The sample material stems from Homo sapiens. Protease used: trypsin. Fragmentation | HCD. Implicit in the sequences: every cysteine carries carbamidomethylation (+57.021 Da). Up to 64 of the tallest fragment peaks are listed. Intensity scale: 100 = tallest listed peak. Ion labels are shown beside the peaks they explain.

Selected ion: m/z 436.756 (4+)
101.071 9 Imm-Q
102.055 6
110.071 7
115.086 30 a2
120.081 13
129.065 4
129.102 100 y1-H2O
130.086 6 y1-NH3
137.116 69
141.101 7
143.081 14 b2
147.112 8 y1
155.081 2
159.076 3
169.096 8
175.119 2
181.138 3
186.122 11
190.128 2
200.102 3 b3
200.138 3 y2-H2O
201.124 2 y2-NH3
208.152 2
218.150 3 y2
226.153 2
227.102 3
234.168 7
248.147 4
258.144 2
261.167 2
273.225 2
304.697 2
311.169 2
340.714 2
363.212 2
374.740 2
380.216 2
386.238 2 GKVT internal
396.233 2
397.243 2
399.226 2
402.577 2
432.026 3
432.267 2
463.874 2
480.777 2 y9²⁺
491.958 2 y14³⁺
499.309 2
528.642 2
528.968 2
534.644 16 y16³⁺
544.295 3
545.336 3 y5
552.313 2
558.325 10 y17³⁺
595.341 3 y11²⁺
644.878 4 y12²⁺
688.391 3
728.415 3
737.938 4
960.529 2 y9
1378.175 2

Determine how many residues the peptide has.
A total of 18 residues.

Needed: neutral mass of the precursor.
Neutral mass = 4 × (m/z − 1.00728) = 1742.995 Da.

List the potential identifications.
1) AAGAGKVTKSAQ(+0.98)KAQKAK: 0.95

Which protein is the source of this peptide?
Elongation factor 1-alpha 1 (EEF1A1, P68104), residues 445 to 462; the same sequence is also encoded elsewhere (other genes: 1).